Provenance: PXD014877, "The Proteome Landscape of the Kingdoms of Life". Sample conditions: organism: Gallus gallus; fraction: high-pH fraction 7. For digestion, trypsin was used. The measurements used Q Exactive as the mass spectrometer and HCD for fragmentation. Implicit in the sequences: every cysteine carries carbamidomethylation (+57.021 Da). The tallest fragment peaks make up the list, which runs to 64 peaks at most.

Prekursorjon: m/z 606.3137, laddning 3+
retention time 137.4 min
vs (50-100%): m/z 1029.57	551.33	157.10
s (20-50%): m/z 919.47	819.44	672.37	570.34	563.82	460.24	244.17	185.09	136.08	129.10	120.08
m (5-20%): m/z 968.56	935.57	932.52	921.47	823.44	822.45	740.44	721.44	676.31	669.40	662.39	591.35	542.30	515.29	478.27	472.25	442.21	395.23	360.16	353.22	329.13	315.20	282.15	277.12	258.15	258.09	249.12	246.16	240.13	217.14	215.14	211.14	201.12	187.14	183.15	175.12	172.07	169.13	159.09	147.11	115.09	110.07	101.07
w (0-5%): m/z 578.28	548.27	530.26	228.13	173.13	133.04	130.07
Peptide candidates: {"GVTLQGNLDPCALYAPK": 0.99}
Mods: only the fixed ones
Elemental formula: C80H129N21O25S
Precursor mass error: +0.2 ppm
Intensity explained: 32%
Bonds covered: 9 of 16
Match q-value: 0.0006
From protein: Uroporphyrinogen decarboxylase (UROD, A0A8V1AC82)
Protein positions: 393-409
Precursor neutral mass: 1815.919 Da
Order taken from the database: G1-V2, L4-D9, P10-C11
Fragment assignments: 147.11 = y1 +K, 244.17 = y2 +P, 315.20 = y3 +A, 478.27 = y4 +Y, 591.35 = y5 +L, 662.39 = y6 +A, 919.47 = y8 +PC, 460.24 = y8 2+, 157.10 = b2 +GV, 258.15 = b3 +T, 240.13 = b3-H2O, 353.22 = b4-H2O, 129.10 = a2, 329.13 = internal PCA, 442.21 = internal PCAL, 676.31 = internal PCALYA, 101.07 = immonium Q, 133.04 = immonium C(cam), 136.08 = immonium Y